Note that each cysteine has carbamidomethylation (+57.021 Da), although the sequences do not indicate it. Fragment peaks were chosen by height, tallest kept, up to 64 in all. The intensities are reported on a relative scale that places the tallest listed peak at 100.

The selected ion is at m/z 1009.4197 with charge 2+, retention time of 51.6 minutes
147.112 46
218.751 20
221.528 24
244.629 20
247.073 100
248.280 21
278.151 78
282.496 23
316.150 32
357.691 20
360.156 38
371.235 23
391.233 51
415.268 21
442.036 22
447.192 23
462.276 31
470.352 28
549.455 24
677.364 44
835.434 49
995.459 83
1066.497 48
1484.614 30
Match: MDLSSGSCNACGTGGTALMK (0.99)
Formula: C77H132N24O31S4; Calculated mass: 2016.8373 Da; Error: -6.2 ppm; Share of listed intensity explained: 73%; Cleavages seen: 12 of 19; Protein: Uncharacterized protein (NITMOv2_1138, A0A0K2G9N3); Species: Nitrospira moscoviensis; Order taken from the database: M1-D2, G6-N9, G12-T13, G14-T16
Fragment annotation:
147.112: y1
278.151: y2
391.233: y3
462.276: y4
677.364: y7
835.434: y9
995.459: y10
1066.497: y11
1484.614: y15
247.073: b2
360.156: b3
447.192: b4
316.150: internal DLS

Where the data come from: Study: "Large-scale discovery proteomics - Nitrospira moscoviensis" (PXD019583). This sample is of Nitrospira moscoviensis origin. The sample: run type: fraction series; strain: M-1; genome: NZ_CP011801.1; material: cells; medium: NOB mineral salts medium with nitrite; setting: membrane bioreactor, steady state; extract: soluble protein fraction, high pH reversed-phase fractionated; fraction: high pH fraction 4. enzyme=trypsin. Analysis was carried out on Q Exactive.